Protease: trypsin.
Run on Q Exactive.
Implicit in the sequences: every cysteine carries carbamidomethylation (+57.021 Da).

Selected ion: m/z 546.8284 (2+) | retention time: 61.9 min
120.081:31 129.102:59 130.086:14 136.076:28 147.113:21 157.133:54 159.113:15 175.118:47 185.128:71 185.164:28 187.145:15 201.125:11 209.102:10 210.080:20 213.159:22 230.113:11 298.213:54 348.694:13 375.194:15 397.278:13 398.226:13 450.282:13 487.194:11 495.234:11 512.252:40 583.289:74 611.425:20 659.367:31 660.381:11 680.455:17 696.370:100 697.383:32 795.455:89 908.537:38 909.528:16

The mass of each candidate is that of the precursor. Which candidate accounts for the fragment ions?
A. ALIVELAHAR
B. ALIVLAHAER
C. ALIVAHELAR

Chosen: B (ALIVLAHAER). Series b and y, matched ions: 9 for A, 12 for B and 9 for C.

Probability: 99%
Fragment ions: a2 = 157.133; y1 = 175.118; b2 = 185.128; int(IV-CO) = 185.164; int(AH) = 209.102; int(IV) = 213.159; b3 = 298.213; y6++ = 348.694; y3 = 375.194; b4 = 397.278; y7++ = 398.226; y4-NH3 = 495.234; y4 = 512.252; y5 = 583.289; y6 = 696.370; y7 = 795.455; y8 = 908.537